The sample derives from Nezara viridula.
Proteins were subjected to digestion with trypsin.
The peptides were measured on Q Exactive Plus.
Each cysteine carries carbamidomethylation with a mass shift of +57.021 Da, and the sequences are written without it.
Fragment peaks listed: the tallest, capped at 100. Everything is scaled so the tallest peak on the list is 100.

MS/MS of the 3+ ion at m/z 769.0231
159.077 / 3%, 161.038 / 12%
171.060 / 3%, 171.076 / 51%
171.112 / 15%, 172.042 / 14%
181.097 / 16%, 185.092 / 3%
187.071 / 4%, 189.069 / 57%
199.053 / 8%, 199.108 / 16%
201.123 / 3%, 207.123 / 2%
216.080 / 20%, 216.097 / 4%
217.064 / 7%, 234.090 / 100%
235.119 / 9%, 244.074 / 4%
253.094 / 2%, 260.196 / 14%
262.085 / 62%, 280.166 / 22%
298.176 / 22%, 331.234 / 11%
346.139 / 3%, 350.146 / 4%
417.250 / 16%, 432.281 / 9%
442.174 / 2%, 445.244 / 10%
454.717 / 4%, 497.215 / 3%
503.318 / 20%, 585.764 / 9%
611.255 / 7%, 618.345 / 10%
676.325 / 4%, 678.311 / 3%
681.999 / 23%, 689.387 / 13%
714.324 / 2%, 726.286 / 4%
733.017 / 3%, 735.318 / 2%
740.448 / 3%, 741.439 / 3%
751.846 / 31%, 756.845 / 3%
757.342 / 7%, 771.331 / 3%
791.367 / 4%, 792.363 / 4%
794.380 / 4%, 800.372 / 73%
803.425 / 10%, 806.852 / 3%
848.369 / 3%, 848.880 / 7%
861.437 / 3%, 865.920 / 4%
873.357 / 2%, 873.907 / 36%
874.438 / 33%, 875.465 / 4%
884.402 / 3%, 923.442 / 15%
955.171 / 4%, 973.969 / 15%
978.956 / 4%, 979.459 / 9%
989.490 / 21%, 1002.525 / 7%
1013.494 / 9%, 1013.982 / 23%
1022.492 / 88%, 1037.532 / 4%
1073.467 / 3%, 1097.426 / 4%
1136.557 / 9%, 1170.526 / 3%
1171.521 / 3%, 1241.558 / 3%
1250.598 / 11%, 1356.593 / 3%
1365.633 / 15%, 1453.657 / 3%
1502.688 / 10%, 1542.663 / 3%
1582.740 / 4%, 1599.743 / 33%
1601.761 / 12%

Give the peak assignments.
159.077 int. DA-CO; 171.112 int. TP-CO; 181.097 int. TP-H2O; 187.071 int. DA; 199.108 int. TP; 201.123 int. TV; 207.123 int. PH-CO; 234.090 a2; 235.119 int. PH; 244.074 b2-H2O; 253.094 int. HD; 260.196 y2; 262.085 b2; 280.166 int. PTV-H2O; 298.176 int. PTV; 331.234 y3; 350.146 int. PHD; 432.281 y4; 442.174 b4-H2O; 445.244 int. PTVF; 497.215 int. FPHD; 503.318 y5; 611.255 int. PHDNF; 618.345 y6; 681.999 y19(3+); 689.387 y7; 726.286 int. PHDNFD; 751.846 y14(2+); 791.367 y15-H2O(2+); 800.372 y15(2+); 803.425 y8; 873.907 y16(2+); 923.442 y17(2+); 973.969 y18(2+); 989.490 y10; 1013.494 y19-H2O(2+); 1013.982 y19-NH3(2+); 1022.492 y19(2+); 1136.557 y11; 1250.598 y12; 1365.633 y13; 1502.688 y14; 1599.743 y15

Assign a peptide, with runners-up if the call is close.
1. CTPTVFPHDNFDANADATALK (high)